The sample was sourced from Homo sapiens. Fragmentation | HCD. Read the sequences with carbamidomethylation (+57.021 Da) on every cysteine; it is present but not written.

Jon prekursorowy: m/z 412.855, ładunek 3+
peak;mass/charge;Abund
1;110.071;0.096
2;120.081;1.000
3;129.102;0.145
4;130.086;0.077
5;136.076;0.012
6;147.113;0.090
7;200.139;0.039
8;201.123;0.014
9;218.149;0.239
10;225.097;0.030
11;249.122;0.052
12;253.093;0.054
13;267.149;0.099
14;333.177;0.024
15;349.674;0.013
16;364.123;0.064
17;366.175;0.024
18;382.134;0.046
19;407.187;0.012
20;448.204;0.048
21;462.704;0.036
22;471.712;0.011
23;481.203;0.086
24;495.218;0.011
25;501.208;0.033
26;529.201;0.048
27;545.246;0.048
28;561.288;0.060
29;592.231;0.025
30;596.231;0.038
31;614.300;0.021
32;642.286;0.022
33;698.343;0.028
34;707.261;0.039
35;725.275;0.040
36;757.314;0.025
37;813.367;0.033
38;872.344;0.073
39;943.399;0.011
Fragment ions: [(110.071, "imm(H)"), (120.081, "imm(F)"), (129.102, "y1-H2O"), (130.086, "y1-NH3"), (147.113, "y1"), (200.139, "y2-H2O"), (201.123, "y2-NH3"), (218.149, "y2"), (225.097, "internal DH-CO"), (253.093, "internal DH"), (267.149, "a2"), (333.177, "y3"), (349.674, "y6²⁺"), (364.123, "internal EDH-H2O"), (366.175, "internal DHI"), (382.134, "internal EDH"), (407.187, "y7²⁺"), (448.204, "y4"), (462.704, "y8-H2O²⁺"), (471.712, "y8²⁺"), (481.203, "internal DHID"), (495.218, "internal EDHI"), (501.208, "b8-H2O²⁺"), (529.201, "internal FEDH"), (545.246, "y9²⁺"), (561.288, "y5"), (698.343, "y6"), (813.367, "y7")]
Peptide candidates:
* FFEDHIDDAK, high
PTMs: none | Explained intensity: 88% | Bond coverage: 9 of 9 | From protein: CCR4-NOT transcription complex subunit 7 (CNOT7, Q9UIV1) | Organism: Homo sapiens | Neutral mass: 1235.543 Da